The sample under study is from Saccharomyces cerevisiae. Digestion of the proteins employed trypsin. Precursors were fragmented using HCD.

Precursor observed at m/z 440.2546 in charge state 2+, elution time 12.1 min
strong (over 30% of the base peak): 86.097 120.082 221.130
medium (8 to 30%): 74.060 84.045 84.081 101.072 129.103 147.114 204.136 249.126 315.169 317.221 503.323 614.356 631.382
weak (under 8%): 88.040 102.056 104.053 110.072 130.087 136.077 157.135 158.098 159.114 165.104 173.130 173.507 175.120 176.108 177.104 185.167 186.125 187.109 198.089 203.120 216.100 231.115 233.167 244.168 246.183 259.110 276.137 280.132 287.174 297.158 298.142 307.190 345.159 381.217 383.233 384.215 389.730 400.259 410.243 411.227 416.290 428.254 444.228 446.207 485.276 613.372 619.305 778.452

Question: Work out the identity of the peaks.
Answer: 74.060 = a1, 84.045 = immonium Q-NH3, 84.081 = immonium K-NH3, 86.097 = immonium L/I, 101.072 = immonium Q, 120.082 = immonium F, 129.103 = y1-H2O, 130.087 = y1-NH3, 147.114 = y1, 186.125 = y2-H2O, 187.109 = y2-NH3, 198.089 = int(QS-H2O), 204.136 = y2, 216.100 = int(QS), 221.130 = a2, 231.115 = b2-H2O, 249.126 = b2, 276.137 = int(FQ), 297.158 = int(QSV-H2O), 307.190 = y6-H2O^2, 315.169 = int(QSV), 317.221 = y3, 381.217 = y7-NH3^2, 389.730 = y7^2, 416.290 = y4, 428.254 = int(QSVI), 446.207 = b4-H2O, 503.323 = y5, 613.372 = y6-H2O, 614.356 = y6-NH3, 631.382 = y6, 778.452 = y7

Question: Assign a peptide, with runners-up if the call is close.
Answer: TFQSVIGK, high